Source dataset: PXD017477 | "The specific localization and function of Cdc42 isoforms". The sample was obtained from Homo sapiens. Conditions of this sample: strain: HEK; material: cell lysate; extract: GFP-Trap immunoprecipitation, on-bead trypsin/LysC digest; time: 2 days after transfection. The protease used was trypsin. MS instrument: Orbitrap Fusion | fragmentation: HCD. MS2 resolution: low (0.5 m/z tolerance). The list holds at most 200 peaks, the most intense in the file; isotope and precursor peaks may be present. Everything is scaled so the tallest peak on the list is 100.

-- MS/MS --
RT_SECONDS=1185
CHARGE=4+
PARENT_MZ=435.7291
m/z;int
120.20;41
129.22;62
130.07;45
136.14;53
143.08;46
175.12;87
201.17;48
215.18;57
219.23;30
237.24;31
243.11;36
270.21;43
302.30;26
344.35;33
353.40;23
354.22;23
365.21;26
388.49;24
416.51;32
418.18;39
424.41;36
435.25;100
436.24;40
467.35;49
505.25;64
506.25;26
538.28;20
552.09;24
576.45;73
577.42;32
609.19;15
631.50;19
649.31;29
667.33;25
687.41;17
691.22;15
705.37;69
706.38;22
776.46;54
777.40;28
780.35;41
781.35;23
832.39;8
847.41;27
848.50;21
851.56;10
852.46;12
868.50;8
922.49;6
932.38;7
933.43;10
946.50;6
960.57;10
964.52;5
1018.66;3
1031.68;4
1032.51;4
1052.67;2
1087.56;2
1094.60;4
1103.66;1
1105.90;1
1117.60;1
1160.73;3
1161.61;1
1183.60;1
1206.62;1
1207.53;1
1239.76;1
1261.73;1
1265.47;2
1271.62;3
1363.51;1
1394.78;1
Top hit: LEVHTEALAAEASKDR
ID confidence: 99%
Alternatives: none
Modifications: none | Precursor error: +1.3 ppm | Backbone bonds with an ion: 12 of 15 | Taxon: Homo sapiens
Assigned peaks: 175.12 -> y1 | 418.18 -> y3 | 505.25 -> y4 | 576.45 -> y5 | 705.37 -> y6 | 353.40 -> y6²⁺ | 776.46 -> y7 | 847.41 -> y8 | 424.41 -> y8²⁺ | 960.57 -> y9 | 1031.68 -> y10 | 1160.73 -> y11 | 631.50 -> y12²⁺ | 243.11 -> b2 | 780.35 -> b7 | 964.52 -> b9 | 687.41 -> y6-H2O | 946.50 -> b9-H2O | 215.18 -> a2 | 506.25 -> y4+i | 577.42 -> y5+i | 706.38 -> y6+i | 777.40 -> y7+i | 781.35 -> b7+i | 1161.61 -> y11+i